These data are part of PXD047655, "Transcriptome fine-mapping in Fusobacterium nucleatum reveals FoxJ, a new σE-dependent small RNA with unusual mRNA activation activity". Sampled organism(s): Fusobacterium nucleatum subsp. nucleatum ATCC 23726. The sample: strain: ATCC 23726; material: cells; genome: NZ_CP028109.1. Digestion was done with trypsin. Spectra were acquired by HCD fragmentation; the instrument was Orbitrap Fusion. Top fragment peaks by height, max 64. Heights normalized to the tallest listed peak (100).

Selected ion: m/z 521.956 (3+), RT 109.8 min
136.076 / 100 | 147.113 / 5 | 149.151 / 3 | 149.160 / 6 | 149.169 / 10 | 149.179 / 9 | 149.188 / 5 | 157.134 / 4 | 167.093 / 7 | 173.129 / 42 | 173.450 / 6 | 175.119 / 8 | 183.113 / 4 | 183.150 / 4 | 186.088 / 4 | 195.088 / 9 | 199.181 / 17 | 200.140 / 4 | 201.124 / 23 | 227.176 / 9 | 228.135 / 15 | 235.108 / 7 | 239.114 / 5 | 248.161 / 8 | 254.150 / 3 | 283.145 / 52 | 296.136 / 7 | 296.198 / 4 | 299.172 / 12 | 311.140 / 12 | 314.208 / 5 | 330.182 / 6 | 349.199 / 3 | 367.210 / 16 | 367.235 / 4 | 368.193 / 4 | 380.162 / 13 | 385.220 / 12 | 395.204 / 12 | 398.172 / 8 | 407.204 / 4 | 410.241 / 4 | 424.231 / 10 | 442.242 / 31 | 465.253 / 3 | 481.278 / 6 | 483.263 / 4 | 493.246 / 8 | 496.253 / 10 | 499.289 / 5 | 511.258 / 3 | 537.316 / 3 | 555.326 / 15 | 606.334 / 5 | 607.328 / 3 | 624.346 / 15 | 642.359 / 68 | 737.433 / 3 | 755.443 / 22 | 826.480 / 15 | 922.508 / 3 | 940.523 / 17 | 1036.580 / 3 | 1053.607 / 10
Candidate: YFSILNAISIGHTK - 99%
Mods: none
Chemical formula: C73H114N18O20
Explained intensity: 86%
Bonds covered: 12 of 13
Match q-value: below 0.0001
Observed mass: 1562.846 Da
Order not shown by the fragments: Y1-F2
Identified fragments: imm Y 136.076; y1 147.113; int. GH-CO 167.093; int. SI-CO 173.129; int. SI-H2O 183.113; int. NA 186.088; int. GH 195.088; int. IL-CO 199.181; int. LN-CO 200.140; int. SI 201.124; int. IL 227.176; int. LN 228.135; int. FS 235.108; int. HT 239.114; y2 248.161; a2 283.145; int. GHT 296.136; int. SIL-H2O 296.198; int. LNA 299.172; b2 311.140; int. SIL 314.208; y3-H2O 367.210; y3-NH3 368.193; b3-H2O 380.162; y3 385.220; int. SIGH 395.204; b3 398.172; y4-H2O 424.231; y4 442.242; a4 483.263; b4-H2O 493.246; b4 511.258; y5-H2O 537.316; y5 555.326; b5-H2O 606.334; b5 624.346; y6 642.359; y7-H2O 737.433; y7 755.443; y8 826.480; b8 922.508; y9 940.523; y10-NH3 1036.580; y10 1053.607